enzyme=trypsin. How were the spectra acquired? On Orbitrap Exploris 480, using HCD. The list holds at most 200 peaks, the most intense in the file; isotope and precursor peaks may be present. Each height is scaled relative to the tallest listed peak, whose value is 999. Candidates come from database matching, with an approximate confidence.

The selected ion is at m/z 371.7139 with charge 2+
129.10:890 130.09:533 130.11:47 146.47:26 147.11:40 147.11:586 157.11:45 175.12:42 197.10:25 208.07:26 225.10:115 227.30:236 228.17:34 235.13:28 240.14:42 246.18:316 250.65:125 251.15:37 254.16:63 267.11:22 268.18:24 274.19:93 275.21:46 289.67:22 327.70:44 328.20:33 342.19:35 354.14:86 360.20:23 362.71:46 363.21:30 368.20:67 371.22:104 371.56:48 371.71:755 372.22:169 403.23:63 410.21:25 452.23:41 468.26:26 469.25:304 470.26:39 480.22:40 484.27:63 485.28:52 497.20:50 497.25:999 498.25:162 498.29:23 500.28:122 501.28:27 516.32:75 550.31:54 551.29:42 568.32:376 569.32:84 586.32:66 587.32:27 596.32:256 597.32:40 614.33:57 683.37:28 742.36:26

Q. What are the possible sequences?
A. RPGGEVK, 0.98

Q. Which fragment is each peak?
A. 147.11 (y1); 246.18 (y2); 586.32 (y6); 254.16 (b2); 368.20 (b4); 497.25 (b5); 596.32 (b6); 129.10 (y1-H2O); 130.09 (y1-NH3); 228.17 (y2-H2O); 480.22 (b5-NH3); 469.25 (a5); 568.32 (a6); 362.71 (precursor-H2O++); 371.71 (precursor++); 130.11 (y1-H2O iso1); 363.21 (precursor-H2O++ iso1); 372.22 (precursor++ iso1); 470.26 (a5 iso1); 498.25 (b5 iso1); 569.32 (a6 iso1); 587.32 (y6 iso1); 597.32 (b6 iso1)

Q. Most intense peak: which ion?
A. The annotation at m/z 497.25 is b5, which stands for the first 5 residues (RPGGE), charge 1+.